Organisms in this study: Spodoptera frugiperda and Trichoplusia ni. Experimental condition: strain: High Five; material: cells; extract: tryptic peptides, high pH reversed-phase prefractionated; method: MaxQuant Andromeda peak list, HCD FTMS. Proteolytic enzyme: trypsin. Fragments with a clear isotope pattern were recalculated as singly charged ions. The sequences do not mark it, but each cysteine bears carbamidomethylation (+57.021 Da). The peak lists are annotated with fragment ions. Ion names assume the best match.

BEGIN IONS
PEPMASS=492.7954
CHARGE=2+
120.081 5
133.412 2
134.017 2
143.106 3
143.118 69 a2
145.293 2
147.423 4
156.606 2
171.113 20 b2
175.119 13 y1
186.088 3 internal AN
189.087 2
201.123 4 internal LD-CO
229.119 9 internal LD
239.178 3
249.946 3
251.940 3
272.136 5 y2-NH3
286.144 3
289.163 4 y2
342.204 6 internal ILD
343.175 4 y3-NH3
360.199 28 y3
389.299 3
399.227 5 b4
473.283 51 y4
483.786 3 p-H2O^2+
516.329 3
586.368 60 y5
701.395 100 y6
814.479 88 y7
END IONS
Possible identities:
1. GILDLLANR (prob. 0.99)
Formula: C43H77N13O13 | Calculated monoisotopic mass: 983.5764 Da | Bonds covered: 7 of 8 | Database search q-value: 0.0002 | Neutral mass: 983.576 Da | Residues whose order the peaks leave open: G1-I2